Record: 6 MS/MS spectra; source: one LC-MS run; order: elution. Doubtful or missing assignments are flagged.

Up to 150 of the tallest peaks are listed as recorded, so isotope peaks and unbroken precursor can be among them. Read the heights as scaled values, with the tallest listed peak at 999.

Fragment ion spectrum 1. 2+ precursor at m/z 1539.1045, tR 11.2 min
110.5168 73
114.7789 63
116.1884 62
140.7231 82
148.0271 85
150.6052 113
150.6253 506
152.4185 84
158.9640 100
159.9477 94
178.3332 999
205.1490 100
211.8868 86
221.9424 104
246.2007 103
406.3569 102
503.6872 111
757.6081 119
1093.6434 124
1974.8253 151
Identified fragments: nothing assigned
Peptide: no reliable match

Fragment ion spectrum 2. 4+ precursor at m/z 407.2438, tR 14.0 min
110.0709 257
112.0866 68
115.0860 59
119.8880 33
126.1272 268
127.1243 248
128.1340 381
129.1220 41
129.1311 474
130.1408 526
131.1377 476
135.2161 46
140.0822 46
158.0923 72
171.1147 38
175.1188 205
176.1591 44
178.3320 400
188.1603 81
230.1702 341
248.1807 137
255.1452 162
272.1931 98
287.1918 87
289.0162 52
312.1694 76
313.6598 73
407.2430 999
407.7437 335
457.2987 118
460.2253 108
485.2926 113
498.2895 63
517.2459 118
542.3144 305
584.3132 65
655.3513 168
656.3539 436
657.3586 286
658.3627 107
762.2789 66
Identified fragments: nothing assigned
Peptide: no peptide assigned

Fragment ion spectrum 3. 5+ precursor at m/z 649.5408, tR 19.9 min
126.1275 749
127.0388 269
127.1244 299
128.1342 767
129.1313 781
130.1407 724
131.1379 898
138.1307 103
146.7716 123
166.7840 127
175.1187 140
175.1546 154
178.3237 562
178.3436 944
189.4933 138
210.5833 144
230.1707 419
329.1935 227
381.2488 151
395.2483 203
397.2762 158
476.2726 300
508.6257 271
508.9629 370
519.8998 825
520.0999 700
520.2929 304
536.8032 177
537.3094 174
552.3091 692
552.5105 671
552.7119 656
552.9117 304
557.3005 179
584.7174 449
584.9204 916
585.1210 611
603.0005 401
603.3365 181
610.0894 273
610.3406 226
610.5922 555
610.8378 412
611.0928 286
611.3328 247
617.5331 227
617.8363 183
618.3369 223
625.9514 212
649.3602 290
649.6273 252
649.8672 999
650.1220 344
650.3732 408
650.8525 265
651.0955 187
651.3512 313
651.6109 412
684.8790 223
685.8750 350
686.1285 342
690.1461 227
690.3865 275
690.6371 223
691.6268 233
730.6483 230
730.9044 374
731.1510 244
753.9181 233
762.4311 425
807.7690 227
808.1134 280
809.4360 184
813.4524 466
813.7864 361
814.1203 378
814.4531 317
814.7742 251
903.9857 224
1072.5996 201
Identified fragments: nothing assigned
Peptide: no peptide assigned

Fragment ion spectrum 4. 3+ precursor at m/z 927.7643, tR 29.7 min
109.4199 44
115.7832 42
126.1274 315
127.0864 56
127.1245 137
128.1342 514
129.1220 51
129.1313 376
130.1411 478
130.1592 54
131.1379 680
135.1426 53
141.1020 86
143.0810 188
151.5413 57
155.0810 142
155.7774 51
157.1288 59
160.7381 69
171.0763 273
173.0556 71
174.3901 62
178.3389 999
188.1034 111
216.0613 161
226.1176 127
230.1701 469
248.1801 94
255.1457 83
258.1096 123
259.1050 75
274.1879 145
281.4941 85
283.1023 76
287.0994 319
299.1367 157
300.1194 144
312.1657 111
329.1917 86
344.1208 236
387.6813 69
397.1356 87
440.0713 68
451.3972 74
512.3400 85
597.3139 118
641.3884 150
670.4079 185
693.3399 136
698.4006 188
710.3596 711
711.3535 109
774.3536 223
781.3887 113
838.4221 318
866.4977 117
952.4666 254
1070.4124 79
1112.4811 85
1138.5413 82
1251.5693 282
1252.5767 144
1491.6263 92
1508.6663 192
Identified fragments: nothing assigned
Peptide: no confident match

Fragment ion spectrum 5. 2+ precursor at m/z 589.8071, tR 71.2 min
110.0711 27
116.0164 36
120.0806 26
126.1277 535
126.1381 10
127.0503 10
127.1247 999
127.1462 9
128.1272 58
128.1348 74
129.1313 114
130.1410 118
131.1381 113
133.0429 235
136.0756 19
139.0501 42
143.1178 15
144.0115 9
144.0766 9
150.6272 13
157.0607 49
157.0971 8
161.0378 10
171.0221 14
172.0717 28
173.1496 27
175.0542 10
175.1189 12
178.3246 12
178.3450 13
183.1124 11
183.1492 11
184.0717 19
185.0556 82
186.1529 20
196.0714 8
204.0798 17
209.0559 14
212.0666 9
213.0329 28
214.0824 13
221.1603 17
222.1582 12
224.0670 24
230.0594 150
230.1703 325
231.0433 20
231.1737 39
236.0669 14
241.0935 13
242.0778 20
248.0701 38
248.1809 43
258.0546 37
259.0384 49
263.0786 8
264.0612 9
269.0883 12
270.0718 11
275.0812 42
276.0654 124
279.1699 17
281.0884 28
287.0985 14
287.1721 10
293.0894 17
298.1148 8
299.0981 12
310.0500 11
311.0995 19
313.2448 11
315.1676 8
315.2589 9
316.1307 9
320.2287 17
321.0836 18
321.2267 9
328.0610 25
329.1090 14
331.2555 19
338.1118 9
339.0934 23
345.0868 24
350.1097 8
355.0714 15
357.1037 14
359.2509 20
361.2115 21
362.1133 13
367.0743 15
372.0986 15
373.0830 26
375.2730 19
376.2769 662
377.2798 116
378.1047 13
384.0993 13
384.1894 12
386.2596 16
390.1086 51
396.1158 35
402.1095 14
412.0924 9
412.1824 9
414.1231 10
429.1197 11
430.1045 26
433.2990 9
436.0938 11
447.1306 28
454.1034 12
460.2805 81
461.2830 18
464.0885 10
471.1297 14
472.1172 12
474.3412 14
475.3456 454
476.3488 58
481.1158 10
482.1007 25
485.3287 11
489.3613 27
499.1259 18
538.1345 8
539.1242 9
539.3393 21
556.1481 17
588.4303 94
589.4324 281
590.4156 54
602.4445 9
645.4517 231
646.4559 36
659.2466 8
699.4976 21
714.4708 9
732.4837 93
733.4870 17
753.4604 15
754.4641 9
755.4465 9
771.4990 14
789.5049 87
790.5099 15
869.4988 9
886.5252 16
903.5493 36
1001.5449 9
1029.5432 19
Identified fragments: nothing assigned
Peptide: unidentified

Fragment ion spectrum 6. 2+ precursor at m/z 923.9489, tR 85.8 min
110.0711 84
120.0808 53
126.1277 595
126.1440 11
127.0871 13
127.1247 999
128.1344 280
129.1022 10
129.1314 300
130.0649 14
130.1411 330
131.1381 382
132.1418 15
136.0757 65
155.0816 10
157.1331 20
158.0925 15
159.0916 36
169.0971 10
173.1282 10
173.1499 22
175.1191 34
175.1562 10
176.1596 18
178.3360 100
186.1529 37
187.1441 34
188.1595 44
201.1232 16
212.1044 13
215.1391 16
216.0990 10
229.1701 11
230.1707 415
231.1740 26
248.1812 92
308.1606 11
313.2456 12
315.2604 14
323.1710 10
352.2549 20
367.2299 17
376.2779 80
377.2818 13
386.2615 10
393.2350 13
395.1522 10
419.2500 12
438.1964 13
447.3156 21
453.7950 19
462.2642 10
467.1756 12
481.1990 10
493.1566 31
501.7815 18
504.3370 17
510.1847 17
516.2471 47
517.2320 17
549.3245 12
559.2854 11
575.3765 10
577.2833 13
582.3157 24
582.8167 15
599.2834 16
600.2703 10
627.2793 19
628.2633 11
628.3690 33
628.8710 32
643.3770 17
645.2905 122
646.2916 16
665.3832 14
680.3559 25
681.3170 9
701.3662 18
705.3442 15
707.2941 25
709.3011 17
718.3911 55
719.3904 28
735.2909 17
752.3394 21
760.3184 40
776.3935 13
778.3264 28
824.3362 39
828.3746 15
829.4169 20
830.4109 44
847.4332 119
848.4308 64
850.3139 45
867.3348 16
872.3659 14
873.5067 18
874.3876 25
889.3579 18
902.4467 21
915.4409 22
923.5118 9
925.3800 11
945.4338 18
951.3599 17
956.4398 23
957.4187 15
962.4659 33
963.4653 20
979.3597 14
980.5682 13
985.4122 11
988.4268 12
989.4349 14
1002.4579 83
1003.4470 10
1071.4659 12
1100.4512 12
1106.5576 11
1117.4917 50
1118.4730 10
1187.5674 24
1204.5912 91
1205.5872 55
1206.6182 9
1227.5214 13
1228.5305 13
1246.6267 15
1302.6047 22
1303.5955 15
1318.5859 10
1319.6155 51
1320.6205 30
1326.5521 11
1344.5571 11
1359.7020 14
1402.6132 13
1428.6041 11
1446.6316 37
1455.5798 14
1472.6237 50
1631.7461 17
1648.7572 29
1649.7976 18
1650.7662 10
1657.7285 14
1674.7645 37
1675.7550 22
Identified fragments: nothing assigned
Peptide: none found

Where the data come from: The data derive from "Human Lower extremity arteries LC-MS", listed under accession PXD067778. The sample comes from Homo sapiens. Sample details: material: lower extremity artery. Peptides were produced with trypsin as the protease. Fragmentation: HCD; instrument: TripleTOF 5600.